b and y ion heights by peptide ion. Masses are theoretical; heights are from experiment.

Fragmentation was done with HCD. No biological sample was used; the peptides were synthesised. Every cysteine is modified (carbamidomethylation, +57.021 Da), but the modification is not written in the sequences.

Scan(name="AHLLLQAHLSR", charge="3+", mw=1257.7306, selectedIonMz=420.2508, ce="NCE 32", data={
    209.103: (100, "b2"),
    375.235: (41, "y3"),
    583.331: (37, "y5"),
    512.294: (32, "y4"),
    322.187: (31, "b3"),
    711.390: (27, "y6"),
    256.651: (25, "y4++"),
    412.741: (24, "y7++"),
    824.474: (21, "y7"),
    262.151: (19, "y2"),
    469.283: (13, "y8++"),
    435.271: (13, "b4"),
    175.119: (11, "y1"),
    356.198: (8, "y6++"),
    292.169: (7, "y5++"),
    525.825: (7, "y9++"),
    548.355: (6, "b5"),
    676.414: (5, "b6"),
    937.558: (4, "y8"),
    747.451: (1, "b7"),
    442.759: (1, "b8++"),
    274.681: (1, "b5++"),
    594.354: (1, "y10++"),
    1050.642: (1, "y9")
})

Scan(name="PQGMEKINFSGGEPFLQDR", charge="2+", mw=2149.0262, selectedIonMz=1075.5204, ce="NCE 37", data={
    1366.639: (100, "y12"),
    775.410: (90, "y6"),
    175.119: (88, "y1"),
    283.140: (74, "b3"),
    226.119: (69, "b2"),
    1105.527: (60, "y10"),
    1479.723: (57, "y13"),
    1252.596: (37, "y11"),
    1018.495: (33, "y9"),
    1607.818: (28, "y14"),
    414.181: (23, "b4"),
    671.318: (16, "b6"),
    531.289: (15, "y4")
})

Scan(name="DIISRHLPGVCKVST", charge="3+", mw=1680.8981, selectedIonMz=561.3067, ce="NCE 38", data={
    722.394: (100, "b6"),
    585.336: (62, "b5"),
    424.221: (53, "y8++"),
    835.478: (47, "b7"),
    229.118: (31, "b2"),
    361.701: (30, "b6++"),
    207.098: (29, "y2"),
    120.066: (27, "y1"),
    847.434: (26, "y8"),
    495.280: (17, "b9++"),
    594.292: (14, "y5"),
    434.261: (12, "y4"),
    418.243: (11, "b7++"),
    750.381: (11, "y7"),
    727.401: (9, "y13++"),
    544.814: (6, "b10++"),
    670.859: (6, "y12++"),
    342.202: (5, "b3"),
    1088.621: (5, "b10"),
    693.360: (4, "y6"),
    688.877: (4, "b12++"),
    738.411: (3, "b13++"),
    429.234: (3, "b4"),
    989.553: (2, "b9"),
    466.769: (2, "b8++"),
    480.763: (1, "y9++")
})

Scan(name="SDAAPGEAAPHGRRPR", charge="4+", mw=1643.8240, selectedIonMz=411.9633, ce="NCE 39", data={
    602.326: (100, "y11++"),
    203.066: (82, "b2"),
    274.103: (45, "b3"),
    509.294: (36, "y9++"),
    573.816: (25, "y10++"),
    438.257: (25, "y7++"),
    473.776: (15, "y8++"),
    272.172: (15, "y2"),
    650.853: (14, "y12++"),
    175.119: (10, "y1"),
    434.238: (9, "y12+++"),
    389.731: (4, "y6++"),
    345.140: (3, "b4"),
    401.887: (3, "y11+++"),
    292.507: (3, "y7+++"),
    321.201: (2, "y5++"),
    316.186: (2, "y8+++"),
    428.273: (1, "y3"),
    339.865: (1, "y9+++")
})

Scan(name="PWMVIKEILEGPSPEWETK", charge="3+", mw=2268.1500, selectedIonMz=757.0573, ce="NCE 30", data={
    284.139: (100, "b2"),
    1030.484: (79, "y9"),
    993.516: (66, "y17++"),
    789.378: (62, "y6"),
    627.332: (53, "b5"),
    487.235: (45, "y8++"),
    973.463: (45, "y8"),
    415.180: (38, "b3"),
    514.248: (33, "b4"),
    1159.527: (33, "y10"),
    1086.556: (31, "y18++"),
    248.160: (26, "y2"),
    878.462: (25, "y15++"),
    884.470: (24, "b7"),
    147.113: (24, "y1"),
    499.281: (24, "b8++"),
    997.554: (22, "b8"),
    876.410: (21, "y7"),
    563.282: (20, "y4"),
    1272.611: (18, "y11"),
    515.746: (16, "y9++"),
    442.739: (14, "b7++"),
    620.344: (13, "b10++"),
    821.920: (11, "y14++"),
    395.193: (9, "y6++"),
    377.203: (8, "y3"),
    648.855: (6, "b11++")
})

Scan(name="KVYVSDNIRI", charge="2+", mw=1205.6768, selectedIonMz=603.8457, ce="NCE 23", data={
    979.521: (100, "y8"),
    1078.589: (39, "y9"),
    717.389: (36, "y6"),
    816.457: (26, "y7"),
    228.171: (19, "b2"),
    515.330: (11, "y4"),
    490.302: (11, "b4"),
    538.298: (8, "b9++"),
    391.234: (8, "b3"),
    692.361: (7, "b6"),
    630.357: (5, "y5"),
    577.334: (3, "b5"),
    288.203: (2, "y2"),
    919.488: (2, "b8"),
    539.798: (1, "y9++"),
    401.287: (1, "y3"),
    806.404: (1, "b7")
})

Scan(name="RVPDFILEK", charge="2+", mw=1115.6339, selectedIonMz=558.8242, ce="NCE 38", data={
    615.325: (100, "b5"),
    468.257: (82, "b4"),
    728.409: (70, "b6"),
    147.113: (34, "y1"),
    841.493: (24, "b7"),
    276.155: (16, "y2"),
    970.536: (14, "b8"),
    389.239: (12, "y3"),
    256.177: (6, "b2"),
    649.392: (3, "y5"),
    861.472: (2, "y7"),
    308.166: (1, "b5++"),
    364.708: (1, "b6++")
})

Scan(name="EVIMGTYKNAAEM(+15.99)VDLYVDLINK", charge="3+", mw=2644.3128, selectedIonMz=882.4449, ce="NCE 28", data={
    864.483: (100, "y7"),
    229.118: (94, "b2"),
    1092.594: (92, "y9"),
    342.202: (74, "b3"),
    1087.046: (59, "y19++"),
    1008.011: (53, "y17++"),
    1152.566: (52, "y20++"),
    261.156: (50, "y2"),
    701.419: (45, "y6"),
    602.351: (41, "y5"),
    977.567: (35, "y8"),
    374.240: (26, "y3"),
    1191.662: (25, "y10"),
    727.836: (22, "b13++"),
    654.319: (21, "b12++"),
    1209.108: (21, "y21++"),
    1338.697: (17, "y11"),
    777.371: (16, "b14++"),
    794.375: (15, "b7"),
    518.760: (12, "b9++"),
    147.113: (11, "y1")
})

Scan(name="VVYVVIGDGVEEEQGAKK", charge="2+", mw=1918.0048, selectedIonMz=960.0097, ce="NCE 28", data={
    1246.591: (100, "y12"),
    461.276: (84, "b4"),
    362.207: (83, "b3"),
    1359.675: (61, "y13"),
    560.344: (38, "b5"),
    1458.743: (37, "y14"),
    1074.543: (33, "y10"),
    199.144: (24, "b2"),
    860.941: (17, "y16++"),
    779.410: (17, "y15++"),
    1189.570: (16, "y11"),
    918.453: (15, "y8"),
    673.428: (11, "b6"),
    729.875: (10, "y14++"),
    531.325: (9, "y5"),
    789.410: (8, "y7"),
    680.341: (8, "y13++"),
    660.367: (7, "y6"),
    1557.812: (6, "y15"),
    1720.875: (5, "y16"),
    403.266: (5, "y4"),
    623.799: (4, "y12++"),
    275.208: (4, "y2"),
    147.113: (3, "y1"),
    346.245: (3, "y3")
})